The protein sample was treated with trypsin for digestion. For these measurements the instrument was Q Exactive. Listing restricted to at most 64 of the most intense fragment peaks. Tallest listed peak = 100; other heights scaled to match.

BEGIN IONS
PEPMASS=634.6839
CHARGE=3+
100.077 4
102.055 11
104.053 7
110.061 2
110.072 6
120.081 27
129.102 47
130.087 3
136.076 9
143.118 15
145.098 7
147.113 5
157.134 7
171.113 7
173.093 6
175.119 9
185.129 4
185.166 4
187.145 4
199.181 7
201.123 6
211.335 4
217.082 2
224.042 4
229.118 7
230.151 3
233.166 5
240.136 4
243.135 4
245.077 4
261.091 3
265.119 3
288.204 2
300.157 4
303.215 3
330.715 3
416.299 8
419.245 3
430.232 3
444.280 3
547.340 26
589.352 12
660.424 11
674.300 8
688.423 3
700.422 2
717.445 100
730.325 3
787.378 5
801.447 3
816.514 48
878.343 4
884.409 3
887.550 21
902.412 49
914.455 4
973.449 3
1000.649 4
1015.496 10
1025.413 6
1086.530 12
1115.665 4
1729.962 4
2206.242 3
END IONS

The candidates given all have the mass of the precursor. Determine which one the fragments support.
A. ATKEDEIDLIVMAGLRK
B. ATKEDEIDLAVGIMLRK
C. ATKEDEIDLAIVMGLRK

Choice B, ATKEDEIDLAVGIMLRK. Series b and y, matched ions: 15 for A, 19 for B and 17 for C.

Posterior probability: 0.99
Ions assigned: 147.113 -> y1; 303.215 -> y2; 416.299 -> y3; 547.340 -> y4; 660.424 -> y5; 330.715 -> y5(2+); 717.445 -> y6; 816.514 -> y7; 887.550 -> y8; 444.280 -> y8(2+); 1115.665 -> y10; 1729.962 -> y15; 173.093 -> b2; 430.232 -> b4; 674.300 -> b6; 787.378 -> b7; 902.412 -> b8; 1015.496 -> b9; 1086.530 -> b10; 129.102 -> y1-H2O; 130.087 -> y1-NH3; 700.422 -> y6-NH3; 884.409 -> b8-H2O; 145.098 -> a2; 143.118 -> internal AV-CO; 157.134 -> internal LA-CO; 171.113 -> internal AV; 185.129 -> internal LA; 201.123 -> internal ID-CO; 217.082 -> internal ED-CO; 229.118 -> internal ID; 230.151 -> internal TK; 243.135 -> internal EI; 245.077 -> internal ED; 300.157 -> internal DLA; 102.055 -> E immonium; 104.053 -> M immonium